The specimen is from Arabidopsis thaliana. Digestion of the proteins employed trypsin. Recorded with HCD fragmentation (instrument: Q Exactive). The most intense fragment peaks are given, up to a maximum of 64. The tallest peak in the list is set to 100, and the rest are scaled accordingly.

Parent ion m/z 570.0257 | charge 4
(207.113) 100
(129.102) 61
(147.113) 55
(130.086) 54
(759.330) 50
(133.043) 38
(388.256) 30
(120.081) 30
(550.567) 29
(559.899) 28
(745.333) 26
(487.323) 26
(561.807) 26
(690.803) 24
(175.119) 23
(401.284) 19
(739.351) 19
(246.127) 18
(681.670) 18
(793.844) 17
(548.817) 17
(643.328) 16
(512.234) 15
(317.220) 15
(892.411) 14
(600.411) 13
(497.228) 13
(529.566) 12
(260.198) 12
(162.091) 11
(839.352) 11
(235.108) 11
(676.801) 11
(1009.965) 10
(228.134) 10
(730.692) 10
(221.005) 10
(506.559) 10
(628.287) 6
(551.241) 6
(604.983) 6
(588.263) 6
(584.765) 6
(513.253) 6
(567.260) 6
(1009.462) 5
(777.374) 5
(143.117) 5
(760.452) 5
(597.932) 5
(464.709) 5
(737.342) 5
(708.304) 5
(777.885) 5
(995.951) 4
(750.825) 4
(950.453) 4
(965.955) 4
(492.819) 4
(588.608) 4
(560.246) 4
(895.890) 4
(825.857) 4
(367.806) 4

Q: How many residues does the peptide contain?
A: Residues: 20.

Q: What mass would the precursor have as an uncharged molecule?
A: Using (m/z − 1.00728) × 4, the mass is 2276.074 Da.

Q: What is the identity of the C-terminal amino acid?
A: Lysine, written K.

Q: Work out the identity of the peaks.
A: 147.113 is y1+ +K, 260.198 is y2+ +L, 317.220 is y3+ +G, 388.256 is y4+ +A, 487.323 is y5+ +V, 600.411 is y6+ +L, 760.452 is y7+ +C[+57.0215], 604.983 is y16+++, 643.328 is y17+++ +D, 681.670 is y18+++ +D, 730.692 is y19+++ +F, 235.108 is b2+ +SF, 690.803 is b12++, 759.330 is b13++ +H, 506.559 is b13+++, 839.352 is b14++ +C[+57.0215], 559.899 is b14+++, 895.890 is b15++ +L, 1009.462 is b18++ +VAG, 129.102 is y1-H2O+, 130.086 is y1-NH3+, 750.825 is b13-NH3++, 207.113 is a2+, 228.134 is int. VAG, 120.081 is imm F, 133.043 is imm C(cam), 1009.965 is b18++ iso1

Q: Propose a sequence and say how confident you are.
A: SFDDGNRDRPYGHC[+57.0215]LVAGLK
Confidence: 0.99

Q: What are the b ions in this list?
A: b2, b12, b13, b14, b15 and b18.

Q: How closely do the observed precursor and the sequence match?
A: We calculate m/z 570.0262, so the error is -0.9 ppm.